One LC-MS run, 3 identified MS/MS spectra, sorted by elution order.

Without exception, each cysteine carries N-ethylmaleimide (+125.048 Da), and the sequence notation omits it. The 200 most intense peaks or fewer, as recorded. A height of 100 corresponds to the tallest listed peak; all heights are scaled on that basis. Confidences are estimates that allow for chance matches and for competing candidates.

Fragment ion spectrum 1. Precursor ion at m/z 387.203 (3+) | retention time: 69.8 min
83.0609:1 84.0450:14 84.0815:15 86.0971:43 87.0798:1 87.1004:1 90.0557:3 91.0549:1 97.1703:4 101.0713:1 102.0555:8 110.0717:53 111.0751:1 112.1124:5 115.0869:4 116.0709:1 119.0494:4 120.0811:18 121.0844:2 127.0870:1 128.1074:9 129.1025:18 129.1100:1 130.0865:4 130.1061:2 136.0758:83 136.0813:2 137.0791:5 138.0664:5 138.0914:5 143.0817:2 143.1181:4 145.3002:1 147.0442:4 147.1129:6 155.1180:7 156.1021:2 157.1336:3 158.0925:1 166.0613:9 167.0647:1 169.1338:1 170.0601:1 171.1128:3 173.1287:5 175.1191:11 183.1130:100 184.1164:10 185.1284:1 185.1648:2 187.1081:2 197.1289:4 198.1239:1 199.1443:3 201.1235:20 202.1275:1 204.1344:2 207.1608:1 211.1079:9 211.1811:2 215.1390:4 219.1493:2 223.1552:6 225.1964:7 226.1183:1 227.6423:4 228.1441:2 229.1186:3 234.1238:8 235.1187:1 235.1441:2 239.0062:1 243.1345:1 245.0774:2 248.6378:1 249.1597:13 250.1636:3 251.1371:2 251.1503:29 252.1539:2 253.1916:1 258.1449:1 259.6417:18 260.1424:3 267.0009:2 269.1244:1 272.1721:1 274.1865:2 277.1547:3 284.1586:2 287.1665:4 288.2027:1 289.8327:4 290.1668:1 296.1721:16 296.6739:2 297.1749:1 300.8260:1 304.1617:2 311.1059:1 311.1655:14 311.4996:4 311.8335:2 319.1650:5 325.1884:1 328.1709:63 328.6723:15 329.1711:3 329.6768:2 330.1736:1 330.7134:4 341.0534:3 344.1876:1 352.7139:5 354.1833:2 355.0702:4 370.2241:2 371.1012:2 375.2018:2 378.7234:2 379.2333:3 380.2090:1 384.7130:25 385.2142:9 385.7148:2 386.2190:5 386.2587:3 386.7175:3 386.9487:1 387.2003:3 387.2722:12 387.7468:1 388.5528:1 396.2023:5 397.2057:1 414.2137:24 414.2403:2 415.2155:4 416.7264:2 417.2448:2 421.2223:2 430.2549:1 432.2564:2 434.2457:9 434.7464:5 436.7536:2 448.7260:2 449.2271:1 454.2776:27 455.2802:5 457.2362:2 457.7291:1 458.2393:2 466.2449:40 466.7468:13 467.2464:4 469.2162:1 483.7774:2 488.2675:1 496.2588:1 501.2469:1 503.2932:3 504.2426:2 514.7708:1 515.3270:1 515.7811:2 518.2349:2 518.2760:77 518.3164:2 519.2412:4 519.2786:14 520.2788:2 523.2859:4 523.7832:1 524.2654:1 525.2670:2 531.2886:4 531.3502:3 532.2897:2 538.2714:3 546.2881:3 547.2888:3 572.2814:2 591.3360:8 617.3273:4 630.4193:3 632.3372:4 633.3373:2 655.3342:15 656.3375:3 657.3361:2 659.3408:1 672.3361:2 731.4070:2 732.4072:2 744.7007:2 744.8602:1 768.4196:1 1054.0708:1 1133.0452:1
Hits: {"EVYLHPM(+15.99)VR": "99%"}
PTMs: oxidation on M7; Molecular formula: C52H82N14O14S; Matched intensity: 61%; Order taken from the database: none
Assignments:
136.0758	imm(Y)
518.2760	y(4)
328.1709	y(5)^2+
110.0717	imm(H)
86.0971	imm(L/I)
466.2449	y(7)^2+
251.1503	internal LH
454.2776	y(4)-CH4SO
384.7130	y(6)^2+
414.2137	internal YLH
201.1235	a(2)
259.6417	y(4)^2+
296.1721	y(5)-CH4SO^2+
328.6723	y(5)^2+ isotope
655.3342	y(5)
84.0450	imm(E-H2O)
311.1655	y(7)^3+
519.2786	y(4) isotope
466.7468	y(7)^2+ isotope
249.1597	internal YL-CO
175.1191	y(1)
385.2142	y(6)^2+ isotope
211.1079	b(2)-H2O
434.2457	y(7)-CH4SO^2+
591.3360	y(5)-CH4SO
102.0555	a(1)
223.1552	internal LH-CO
455.2802	y(4)-CH4SO isotope
352.7139	y(6)-CH4SO^2+
137.0791	imm(Y) isotope
434.7464	y(7)-CH4SO^2+ isotope
227.6423	y(4)-CH4SO^2+
415.2155	internal YLH isotope
467.2464	y(7)^2+ 2nd isotope
311.4996	y(7)^3+ isotope
229.1186	b(2)
260.1424	y(4)^2+ isotope
329.1711	y(5)^2+ 2nd isotope
250.1636	internal YL-CO isotope
656.3375	y(5) isotope
387.2003	precursor^3+
277.1547	internal YL
311.8335	y(7)^3+ 2nd isotope
421.2223	y(3)
296.6739	y(5)-CH4SO^2+ isotope
385.7148	y(6)^2+ 2nd isotope
657.3361	y(5) 2nd isotope
252.1539	internal LH isotope
520.2788	y(4) 2nd isotope
274.1865	y(2)
228.1441	y(4)-CH4SO^2+ isotope
483.7774	y(8)-CH4SO^2+
515.7811	y(8)^2+
344.1876	y(8)^3+
87.1004	imm(L/I) isotope
111.0751	imm(H) isotope
202.1275	a(2) isotope
158.0925	y(1)-NH3
235.1187	internal HP
768.4196	y(6)
501.2469	y(4)-NH3
297.1749	y(5)-CH4SO^2+ 2nd isotope
457.7291	y(7)-NH3^2+

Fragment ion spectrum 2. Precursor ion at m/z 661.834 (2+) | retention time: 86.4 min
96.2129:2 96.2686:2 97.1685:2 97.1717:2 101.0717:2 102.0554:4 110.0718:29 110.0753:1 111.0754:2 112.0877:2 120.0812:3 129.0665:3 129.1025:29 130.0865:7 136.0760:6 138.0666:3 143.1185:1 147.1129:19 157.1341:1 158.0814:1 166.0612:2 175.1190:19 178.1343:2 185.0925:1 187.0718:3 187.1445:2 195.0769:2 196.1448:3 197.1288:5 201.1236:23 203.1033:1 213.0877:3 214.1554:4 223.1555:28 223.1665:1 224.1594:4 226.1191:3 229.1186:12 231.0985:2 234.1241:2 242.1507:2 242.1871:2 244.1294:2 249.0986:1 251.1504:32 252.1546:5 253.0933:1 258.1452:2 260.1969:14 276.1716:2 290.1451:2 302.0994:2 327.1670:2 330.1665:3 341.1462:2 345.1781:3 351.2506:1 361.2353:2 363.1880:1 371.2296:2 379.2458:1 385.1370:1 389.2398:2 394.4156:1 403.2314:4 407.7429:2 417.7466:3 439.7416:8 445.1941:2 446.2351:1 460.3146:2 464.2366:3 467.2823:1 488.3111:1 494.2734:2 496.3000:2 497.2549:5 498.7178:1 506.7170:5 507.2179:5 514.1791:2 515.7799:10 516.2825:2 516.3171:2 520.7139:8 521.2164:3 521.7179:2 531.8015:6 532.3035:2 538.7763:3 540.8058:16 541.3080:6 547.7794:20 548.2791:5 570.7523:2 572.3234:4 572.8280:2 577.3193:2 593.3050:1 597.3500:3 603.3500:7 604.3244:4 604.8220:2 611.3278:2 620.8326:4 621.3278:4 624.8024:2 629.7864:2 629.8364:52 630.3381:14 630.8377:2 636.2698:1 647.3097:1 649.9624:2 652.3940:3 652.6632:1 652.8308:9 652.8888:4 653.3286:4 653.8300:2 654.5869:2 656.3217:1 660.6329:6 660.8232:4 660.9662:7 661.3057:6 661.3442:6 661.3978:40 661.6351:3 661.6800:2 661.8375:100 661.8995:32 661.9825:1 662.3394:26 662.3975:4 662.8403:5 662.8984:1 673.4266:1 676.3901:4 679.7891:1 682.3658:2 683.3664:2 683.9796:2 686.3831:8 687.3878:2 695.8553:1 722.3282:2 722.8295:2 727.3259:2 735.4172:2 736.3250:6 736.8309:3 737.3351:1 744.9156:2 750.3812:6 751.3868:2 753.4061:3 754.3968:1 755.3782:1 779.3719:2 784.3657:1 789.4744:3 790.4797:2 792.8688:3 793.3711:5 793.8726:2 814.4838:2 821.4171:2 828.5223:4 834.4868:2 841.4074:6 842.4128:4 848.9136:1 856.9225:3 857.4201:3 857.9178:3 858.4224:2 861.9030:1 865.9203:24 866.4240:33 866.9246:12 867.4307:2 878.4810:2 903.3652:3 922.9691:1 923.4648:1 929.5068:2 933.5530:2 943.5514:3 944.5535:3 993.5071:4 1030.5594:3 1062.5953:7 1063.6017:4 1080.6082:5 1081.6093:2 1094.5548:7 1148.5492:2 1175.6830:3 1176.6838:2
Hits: {"DITDKM(+15.99)SLLDR": "99%"}
PTMs: oxidation on M6; Molecular formula: C54H95N15O21S; Matched intensity: 37%; Order taken from the database: none
Assignments:
661.8375	precursor^2+
629.8364	precursor-CH4SO^2+
662.3394	precursor^2+ isotope
201.1236	a(2)
547.7794	y(9)^2+
175.1190	y(1)
630.3381	precursor-CH4SO^2+ isotope
229.1186	b(2)
515.7799	y(9)-CH4SO^2+
652.8308	precursor-H2O^2+
439.7416	y(7)^2+
686.3831	y(6)-CH4SO
603.3500	y(5)
1094.5548	y(9)
750.3812	y(6)
662.8403	precursor^2+ 2nd isotope
548.2791	y(9)^2+ isotope
497.2549	y(8)^2+
653.3286	precursor-H2O^2+ isotope
572.3234	y(10)-CH4SO^2+
604.3244	y(10)^2+
403.2314	y(3)
993.5071	y(8)
1030.5594	y(9)-CH4SO
345.1781	internal TDK
330.1665	b(3)
538.7763	y(9)-H2O^2+
929.5068	y(8)-CH4SO
1148.5492	b(10)
878.4810	y(7)
630.8377	precursor-CH4SO^2+ 2nd isotope
653.8300	precursor-H2O^2+ 2nd isotope
814.4838	y(7)-CH4SO
290.1451	y(2)
516.3171	y(4)
407.7429	y(7)-CH4SO^2+
112.0877	imm(R-NH3)
516.2825	y(9)-CH4SO^2+ isotope
327.1670	internal TDK-H2O
751.3868	y(6) isotope
572.8280	y(10)-CH4SO^2+ isotope
687.3878	y(6)-CH4SO isotope
445.1941	b(4)
604.8220	y(10)^2+ isotope
656.3217	b(6)-CH4SO

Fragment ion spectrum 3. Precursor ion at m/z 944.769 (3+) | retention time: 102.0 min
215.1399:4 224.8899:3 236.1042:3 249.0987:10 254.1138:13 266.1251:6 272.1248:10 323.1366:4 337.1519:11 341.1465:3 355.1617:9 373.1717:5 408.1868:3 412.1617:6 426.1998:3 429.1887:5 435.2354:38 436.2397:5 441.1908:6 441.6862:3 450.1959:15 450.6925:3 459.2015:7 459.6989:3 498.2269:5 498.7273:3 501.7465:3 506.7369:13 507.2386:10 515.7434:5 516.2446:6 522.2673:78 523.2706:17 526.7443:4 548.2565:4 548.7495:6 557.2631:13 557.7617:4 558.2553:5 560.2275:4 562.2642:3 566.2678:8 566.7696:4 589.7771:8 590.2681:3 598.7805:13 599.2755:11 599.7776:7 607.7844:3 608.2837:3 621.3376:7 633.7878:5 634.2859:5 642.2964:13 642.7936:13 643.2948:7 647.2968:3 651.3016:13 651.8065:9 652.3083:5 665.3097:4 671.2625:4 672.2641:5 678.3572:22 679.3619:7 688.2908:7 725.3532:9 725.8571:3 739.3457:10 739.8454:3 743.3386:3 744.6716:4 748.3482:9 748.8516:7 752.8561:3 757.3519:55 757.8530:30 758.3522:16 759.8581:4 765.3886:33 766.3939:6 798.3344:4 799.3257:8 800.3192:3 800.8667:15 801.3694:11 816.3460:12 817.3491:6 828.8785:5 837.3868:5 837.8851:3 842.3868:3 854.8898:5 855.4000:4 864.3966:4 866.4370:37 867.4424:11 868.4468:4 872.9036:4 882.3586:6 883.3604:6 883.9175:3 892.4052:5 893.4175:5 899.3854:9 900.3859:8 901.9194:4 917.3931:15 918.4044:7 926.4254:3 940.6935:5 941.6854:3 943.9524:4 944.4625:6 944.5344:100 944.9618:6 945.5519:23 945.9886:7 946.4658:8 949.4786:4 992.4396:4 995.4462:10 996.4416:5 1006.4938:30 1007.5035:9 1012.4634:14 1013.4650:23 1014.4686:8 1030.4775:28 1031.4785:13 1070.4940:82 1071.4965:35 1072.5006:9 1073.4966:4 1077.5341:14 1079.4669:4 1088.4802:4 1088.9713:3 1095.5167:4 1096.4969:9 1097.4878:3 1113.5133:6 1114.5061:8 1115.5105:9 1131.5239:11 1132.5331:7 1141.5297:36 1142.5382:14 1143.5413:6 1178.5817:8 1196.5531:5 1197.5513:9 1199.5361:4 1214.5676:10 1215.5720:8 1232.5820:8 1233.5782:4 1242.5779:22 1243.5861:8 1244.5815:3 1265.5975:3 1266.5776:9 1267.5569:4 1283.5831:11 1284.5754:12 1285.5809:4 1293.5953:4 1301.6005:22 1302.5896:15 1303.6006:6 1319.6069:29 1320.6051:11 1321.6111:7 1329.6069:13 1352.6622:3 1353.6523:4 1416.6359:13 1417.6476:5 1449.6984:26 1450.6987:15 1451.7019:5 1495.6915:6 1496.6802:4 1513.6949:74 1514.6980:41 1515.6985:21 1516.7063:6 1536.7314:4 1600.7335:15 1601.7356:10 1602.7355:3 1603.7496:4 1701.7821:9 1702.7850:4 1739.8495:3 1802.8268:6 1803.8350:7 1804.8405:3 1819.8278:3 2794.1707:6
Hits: {"QHYMQQTLTTSPSSTAGM(+15.99)TSGVSPYR": "98%"}
PTMs: oxidation on M18; Molecular formula: C118H186N34O43S2; Matched intensity: 72%; Order taken from the database: Q1-H2, P12-S13, P24-R26
Assignments:
1070.4940	y(10)
522.2673	y(4)
1513.6949	y(15)
757.3519	y(15)^2+
1514.6980	y(15) isotope
435.2354	y(3)
866.4370	y(8)
1141.5297	y(11)
1071.4965	y(10) isotope
765.3886	y(7)
757.8530	y(15)^2+ isotope
1006.4938	y(10)-CH4SO
1319.6069	b(11)
1030.4775	b(8)
1449.6984	y(15)-CH4SO
1013.4650	y(9)
678.3572	y(6)
1301.6005	b(11)-H2O
1242.5779	y(12)
1515.6985	y(15) 2nd isotope
523.2706	y(4) isotope
758.3522	y(15)^2+ 2nd isotope
917.3931	b(7)
800.8667	y(16)^2+
1600.7335	y(16)
1450.6987	y(15)-CH4SO isotope
450.1959	b(7)-H2O^2+
1142.5382	y(11) isotope
1077.5341	y(11)-CH4SO
1012.4634	b(8)-H2O
1031.4785	b(8) isotope
651.3016	b(11)-H2O^2+
254.1138	internal SPS-H2O
557.2631	b(9)-H2O^2+
1329.6069	y(13)
506.7369	b(8)-H2O^2+
816.3460	b(6)
867.4424	y(8) isotope
1320.6051	b(11) isotope
1131.5239	b(9)
801.3694	y(16)^2+ isotope
1601.7356	y(16) isotope
507.2386	b(8)-H2O^2+ isotope
272.1248	internal SPS
249.0987	b(2)-NH3
1214.5676	b(10)-H2O
651.8065	b(11)-H2O^2+ isotope
1007.5035	y(10)-CH4SO isotope
899.3854	b(7)-H2O
1072.5006	y(10) 2nd isotope
1115.5105	b(9)-NH3 isotope
725.3532	y(15)-CH4SO^2+
1701.7821	y(17)
1114.5061	b(9)-NH3
1014.4686	y(9) isotope
799.3257	b(6)-NH3
566.2678	b(9)^2+
1232.5820	b(10)
1215.5720	b(10)-H2O isotope
900.3859	b(7)-H2O isotope
1243.5861	y(12) isotope
1178.5817	y(12)-CH4SO
688.2908	b(5)
1132.5331	b(9) isotope
459.2015	b(7)^2+
621.3376	y(5)
679.3619	y(6) isotope
1803.8350	y(18) isotope
1321.6111	b(11) 2nd isotope
918.4044	b(7) isotope
1516.7063	y(15) 3rd isotope
766.3939	y(7) isotope
1495.6915	y(15)-H2O
817.3491	b(6) isotope
1143.5413	y(11) 2nd isotope
266.1251	b(2)
1802.8268	y(18)
1113.5133	b(9)-H2O
412.1617	b(3)-NH3
516.2446	b(8)^2+ isotope
436.2397	y(3) isotope
429.1887	b(3)
1451.7019	y(15)-CH4SO 2nd isotope
515.7434	b(8)^2+
837.3868	b(15)-H2O^2+
652.3083	b(11)-H2O^2+ 2nd isotope
373.1717	internal TSPS
1702.7850	y(17) isotope
868.4468	y(8) 2nd isotope
1536.7314	y(16)-CH4SO
560.2275	b(4)
671.2625	b(5)-NH3
557.7617	b(9)-H2O^2+ isotope
798.3344	b(6)-H2O
566.7696	b(9)^2+ isotope
215.1399	internal TL
1073.4966	y(10) 3rd isotope
872.9036	b(16)-H2O^2+
526.7443	y(10)-H2O^2+
665.3097	y(13)^2+
949.4786	y(9)-CH4SO
1603.7496	y(16) 3rd isotope
1199.5361	b(23)^2+
901.9194	y(18)^2+
1233.5782	b(10) isotope
1602.7355	y(16) 2nd isotope
1244.5815	y(12) 2nd isotope
842.3868	y(17)-H2O^2+
607.7844	b(10)-H2O^2+
1819.8278	b(17)
725.8571	y(15)-CH4SO^2+ isotope
743.3386	b(13)-H2O^2+
562.2642	y(11)-H2O^2+
1804.8405	y(18) 2nd isotope
837.8851	b(15)-H2O^2+ isotope
459.6989	b(7)^2+ isotope
608.2837	b(10)-H2O^2+ isotope

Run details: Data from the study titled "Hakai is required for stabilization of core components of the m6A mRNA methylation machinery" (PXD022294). The biological source of the sample is Drosophila melanogaster. Sample conditions: strain: S2R+; material: cells; genotype: control knockdown (lacZ dsRNA). The protein sample was treated with trypsin for digestion. Measured on Q Exactive Plus (HCD).